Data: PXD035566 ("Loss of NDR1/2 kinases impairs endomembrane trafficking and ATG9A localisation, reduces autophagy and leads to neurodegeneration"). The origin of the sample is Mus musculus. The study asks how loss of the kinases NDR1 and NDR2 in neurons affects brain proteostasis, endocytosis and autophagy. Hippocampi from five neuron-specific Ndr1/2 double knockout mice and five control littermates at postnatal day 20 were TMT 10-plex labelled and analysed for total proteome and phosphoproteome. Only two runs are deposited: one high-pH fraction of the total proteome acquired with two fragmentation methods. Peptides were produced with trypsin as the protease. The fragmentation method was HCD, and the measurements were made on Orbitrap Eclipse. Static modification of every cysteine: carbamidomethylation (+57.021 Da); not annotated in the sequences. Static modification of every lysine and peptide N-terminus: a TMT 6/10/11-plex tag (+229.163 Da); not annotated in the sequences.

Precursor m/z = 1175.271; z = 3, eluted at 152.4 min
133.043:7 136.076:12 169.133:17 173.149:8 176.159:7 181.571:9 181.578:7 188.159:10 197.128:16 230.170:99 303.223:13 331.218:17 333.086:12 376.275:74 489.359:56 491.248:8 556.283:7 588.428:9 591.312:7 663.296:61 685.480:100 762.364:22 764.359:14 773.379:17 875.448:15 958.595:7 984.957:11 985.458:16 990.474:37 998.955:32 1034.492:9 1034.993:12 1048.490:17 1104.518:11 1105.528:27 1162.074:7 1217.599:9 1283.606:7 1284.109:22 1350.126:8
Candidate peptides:
- TCGDVLDNLRGDCYQVLIEDCIPVLK, probability 99%
Mods: only the fixed ones; Intensity explained: 79%; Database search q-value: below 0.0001; Source protein: Spermine synthase (Sms, P97355); Location: 236-261; Protein's organism: Mus musculus; Observed mass: 3522.791 Da
Assigned peaks: 133.043 (imm. C(cam)), 136.076 (imm. Y), 169.133 (internal PV-CO), 197.128 (internal PV), 230.170 (intact tag), 303.223 (a1), 331.218 (b1), 333.086 (internal CGD), 376.275 (y1), 489.359 (y2), 491.248 (b2), 588.428 (y3), 663.296 (b4), 685.480 (y4), 762.364 (b5), 773.379 (b12++), 875.448 (b6), 958.595 (y6), 990.474 (b7), 998.955 (b15++), 1048.490 (b16++), 1104.518 (b8), 1217.599 (b9), 1283.606 (b20++)